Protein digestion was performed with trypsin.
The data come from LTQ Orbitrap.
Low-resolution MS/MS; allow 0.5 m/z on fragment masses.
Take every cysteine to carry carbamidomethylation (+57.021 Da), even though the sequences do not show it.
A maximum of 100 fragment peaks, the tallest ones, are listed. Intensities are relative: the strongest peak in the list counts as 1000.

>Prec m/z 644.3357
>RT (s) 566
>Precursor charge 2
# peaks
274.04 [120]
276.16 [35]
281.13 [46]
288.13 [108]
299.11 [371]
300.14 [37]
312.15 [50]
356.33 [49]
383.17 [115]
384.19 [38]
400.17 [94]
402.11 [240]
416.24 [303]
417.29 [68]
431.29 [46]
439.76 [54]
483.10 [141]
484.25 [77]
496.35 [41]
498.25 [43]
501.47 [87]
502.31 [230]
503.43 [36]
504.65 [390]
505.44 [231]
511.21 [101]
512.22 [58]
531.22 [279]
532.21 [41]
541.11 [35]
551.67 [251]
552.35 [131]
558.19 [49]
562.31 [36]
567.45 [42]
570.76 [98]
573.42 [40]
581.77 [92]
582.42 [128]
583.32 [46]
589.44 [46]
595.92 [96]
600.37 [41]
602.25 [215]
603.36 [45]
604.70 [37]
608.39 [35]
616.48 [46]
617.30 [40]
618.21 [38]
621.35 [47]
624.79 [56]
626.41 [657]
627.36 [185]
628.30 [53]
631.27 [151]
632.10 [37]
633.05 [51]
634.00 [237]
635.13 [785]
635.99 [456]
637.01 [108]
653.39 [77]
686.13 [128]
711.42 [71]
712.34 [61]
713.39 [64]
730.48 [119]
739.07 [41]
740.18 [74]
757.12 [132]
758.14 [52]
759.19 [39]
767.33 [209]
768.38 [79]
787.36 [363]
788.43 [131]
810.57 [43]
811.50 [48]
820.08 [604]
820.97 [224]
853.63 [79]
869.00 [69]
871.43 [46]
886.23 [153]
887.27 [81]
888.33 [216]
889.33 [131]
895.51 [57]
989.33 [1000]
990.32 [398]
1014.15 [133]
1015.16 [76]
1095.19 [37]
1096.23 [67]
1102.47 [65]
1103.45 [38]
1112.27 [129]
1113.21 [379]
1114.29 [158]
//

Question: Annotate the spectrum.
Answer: 274.04 [y2] | 402.11 [y3] | 531.22 [y4] | 602.25 [y5] | 787.36 [y7] | 888.33 [y8] | 989.33 [y9] | 1102.47 [y10] | 551.67 [y10(2+)] | 299.11 [b3] | 400.17 [b4] | 558.19 [b6] | 686.13 [b7] | 886.23 [b9] | 281.13 [b3-H2O] | 383.17 [b4-NH3] | 483.10 [b5-H2O] | 541.11 [b6-NH3] | 740.18 [b8-NH3] | 635.13 [precursor-H2O(2+)] | 532.21 [y4+i] | 603.36 [y5+i] | 788.43 [y7+i] | 887.27 [b9+i] | 889.33 [y8+i] | 990.32 [y9+i] | 1103.45 [y10+i]

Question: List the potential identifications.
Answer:
1) NAITTGQAEQVR: very strong

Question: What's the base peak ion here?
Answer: The ion y9 gives the peak at m/z 989.33; it corresponds to the last 9 residues (TTGQAEQVR), charge 1+.

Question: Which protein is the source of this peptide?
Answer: FTR1 family protein (DEE74_18865, A0AAW4QA91, Ralstonia pickettii), residues 348 to 359 (shared; other genes: 1).